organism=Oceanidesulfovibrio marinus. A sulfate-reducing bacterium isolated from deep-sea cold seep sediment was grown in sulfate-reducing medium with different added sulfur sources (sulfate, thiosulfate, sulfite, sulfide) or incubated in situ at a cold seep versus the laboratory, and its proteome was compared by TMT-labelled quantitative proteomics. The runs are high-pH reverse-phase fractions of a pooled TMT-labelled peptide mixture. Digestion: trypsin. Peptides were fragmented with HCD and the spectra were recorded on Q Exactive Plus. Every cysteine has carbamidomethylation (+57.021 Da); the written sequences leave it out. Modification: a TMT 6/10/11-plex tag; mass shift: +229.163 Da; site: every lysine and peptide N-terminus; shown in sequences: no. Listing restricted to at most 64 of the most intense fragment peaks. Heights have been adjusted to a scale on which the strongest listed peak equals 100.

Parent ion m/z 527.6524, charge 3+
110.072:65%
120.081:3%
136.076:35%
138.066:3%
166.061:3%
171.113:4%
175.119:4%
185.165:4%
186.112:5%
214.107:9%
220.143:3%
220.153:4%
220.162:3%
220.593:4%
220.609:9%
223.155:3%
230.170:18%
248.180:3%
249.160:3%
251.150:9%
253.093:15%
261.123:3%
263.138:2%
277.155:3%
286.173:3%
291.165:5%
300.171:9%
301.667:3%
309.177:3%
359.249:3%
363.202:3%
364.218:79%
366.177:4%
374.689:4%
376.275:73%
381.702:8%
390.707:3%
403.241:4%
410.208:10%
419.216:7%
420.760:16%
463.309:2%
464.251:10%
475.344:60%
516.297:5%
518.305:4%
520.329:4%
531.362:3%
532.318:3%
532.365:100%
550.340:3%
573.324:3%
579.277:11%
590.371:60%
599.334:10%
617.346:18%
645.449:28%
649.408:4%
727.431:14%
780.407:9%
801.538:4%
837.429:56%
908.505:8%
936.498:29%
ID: ANTTYGVIGVK
ID confidence: near certain
Intensity explained: 51% | From protein: Small ribosomal subunit protein uS3 (rpsC, A0A6P1ZF95) | Protein positions: 188-198 | Taxon: Oceanidesulfovibrio marinus | Measured neutral mass: 1579.935 Da | Stretches of unproven order: A1-T3
Annotation:
376.275  y1
475.344  y2
532.365  y3
645.449  y4
801.538  y6
516.297  b3
617.346  b4
780.407  b5
837.429  b6
936.498  b7
359.249  y1-NH3
599.334  b4-H2O
908.505  a7
171.113  internal-IG
136.076  immonium Y
230.170  tag ion